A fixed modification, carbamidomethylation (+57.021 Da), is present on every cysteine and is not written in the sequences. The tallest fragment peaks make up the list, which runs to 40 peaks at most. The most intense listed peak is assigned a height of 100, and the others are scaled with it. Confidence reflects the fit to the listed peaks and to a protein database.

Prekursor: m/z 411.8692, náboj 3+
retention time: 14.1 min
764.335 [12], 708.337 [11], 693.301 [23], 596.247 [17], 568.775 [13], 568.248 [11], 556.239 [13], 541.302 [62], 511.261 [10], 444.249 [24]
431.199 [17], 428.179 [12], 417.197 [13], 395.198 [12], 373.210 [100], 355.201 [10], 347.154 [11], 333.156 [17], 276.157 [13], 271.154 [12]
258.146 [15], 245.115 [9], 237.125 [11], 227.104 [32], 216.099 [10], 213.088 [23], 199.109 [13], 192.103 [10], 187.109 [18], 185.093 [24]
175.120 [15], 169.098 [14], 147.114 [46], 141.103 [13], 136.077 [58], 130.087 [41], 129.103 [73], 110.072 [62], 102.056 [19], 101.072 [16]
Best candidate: PDSQQHPAPEK (prob. 0.99)
PTMs: none | Formula: C52H80N16O19 | Share of listed intensity explained: 80% | Cleavages seen: 9 of 10 | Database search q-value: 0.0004 | Observed mass: 1232.586 Da | Termini: one end was not made by the enzyme | Stretches of unproven order: S3-Q4
Fragment annotation: y1 at 147.114, y2 at 276.157, y3 at 373.210, y3^2 at 187.109, y4 at 444.249, y5 at 541.302, y5^2 at 271.154, y9^2 at 511.261, y10^2 at 568.775, b2 at 213.088, b4 at 428.179, b5 at 556.239, b6 at 693.301, b6^2 at 347.154, b8^2 at 431.199, y1-H2O at 129.103, y1-NH3 at 130.087, y2-H2O at 258.146, y3-H2O at 355.201, y7-NH3^2 at 395.198, a2 at 185.093, int(PA-CO) at 141.103, int(PA) at 169.098, int(PE-CO) at 199.109, int(SQ) at 216.099, int(PE) at 227.104, Imm-Q at 101.072, Imm-E at 102.056, Imm-H at 110.072

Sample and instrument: Synthetic tryptic peptides representing human proteins were made in pools of about 1,000 peptides and measured by LC-MS/MS. Runs differ by peptide pool and by fragmentation method (HCD, CID, ETD, EThCD), to build a spectral library for deep-learning spectrum prediction. Sample conditions: run type: standard; material: synthetic tryptic peptide pool. Instrument: Orbitrap Fusion ETD, HCD. No biological sample was used; the peptides were synthesised.